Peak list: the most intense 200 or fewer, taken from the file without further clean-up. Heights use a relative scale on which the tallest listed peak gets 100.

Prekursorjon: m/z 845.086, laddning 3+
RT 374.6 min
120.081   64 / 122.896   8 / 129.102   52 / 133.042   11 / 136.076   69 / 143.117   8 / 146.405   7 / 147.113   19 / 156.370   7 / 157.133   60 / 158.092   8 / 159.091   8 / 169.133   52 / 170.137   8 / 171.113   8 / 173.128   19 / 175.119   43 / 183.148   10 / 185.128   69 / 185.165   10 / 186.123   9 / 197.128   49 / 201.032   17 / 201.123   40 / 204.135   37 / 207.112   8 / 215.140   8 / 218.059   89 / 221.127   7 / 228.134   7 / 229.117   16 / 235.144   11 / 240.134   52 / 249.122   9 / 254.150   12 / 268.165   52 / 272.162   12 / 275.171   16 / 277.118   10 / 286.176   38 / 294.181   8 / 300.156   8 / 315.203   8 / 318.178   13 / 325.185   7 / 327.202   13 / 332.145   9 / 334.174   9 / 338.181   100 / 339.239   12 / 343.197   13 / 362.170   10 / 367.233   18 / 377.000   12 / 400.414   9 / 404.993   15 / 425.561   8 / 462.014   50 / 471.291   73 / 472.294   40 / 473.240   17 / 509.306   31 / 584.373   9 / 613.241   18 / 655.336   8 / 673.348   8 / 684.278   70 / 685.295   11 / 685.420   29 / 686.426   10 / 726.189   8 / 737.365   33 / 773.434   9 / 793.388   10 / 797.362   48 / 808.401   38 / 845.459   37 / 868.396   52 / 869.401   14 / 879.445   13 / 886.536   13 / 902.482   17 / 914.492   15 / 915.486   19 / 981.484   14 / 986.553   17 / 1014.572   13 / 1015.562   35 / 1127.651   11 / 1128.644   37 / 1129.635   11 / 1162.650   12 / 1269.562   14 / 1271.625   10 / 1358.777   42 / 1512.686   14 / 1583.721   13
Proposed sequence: LATVAAINGHATAAGC(+57.02)SVALAC(+57.02)DYR (strong, 90%)
Monoisotopic mass: 2532.2213 Da
Bonds covered: 8 of 24
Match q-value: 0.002
Observed mass: 2532.236 Da
Interpreted peaks: imm. C(cam) 133.042 | imm. Y 136.076 | a2+ 157.133 | y1-NH3+ 158.092 | y1+ 175.119 | b2+ 185.128 | int(ATV-H2O) 254.150 | b3-H2O+ 268.165 | int(ATV) 272.162 | b3+ 286.176 | y2+ 338.181 | int(ATVA) 343.197 | b4-H2O+ 367.233 | b6-H2O+ 509.306 | y4+ 613.241 | y5+ 684.278 | y6+ 797.362 | y7+ 868.396 | y7+ isotope 869.401
Likely also present: GC(+57.02)LPVFESITLPVAGK (2+, m/z 844.46): y1+ 147.113 | y2+ 204.135 | b2+ 218.059 | y3+ 275.171 | y5+ 471.291 | y6+ 584.373 | y7+ 685.420

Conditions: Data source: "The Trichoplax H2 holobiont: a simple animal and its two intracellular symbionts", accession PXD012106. Origin (species): Trichoplax sp. H2. Sample details: material: whole animals. Digest: trypsin. Precursors were fragmented using HCD; instrument: Q Exactive.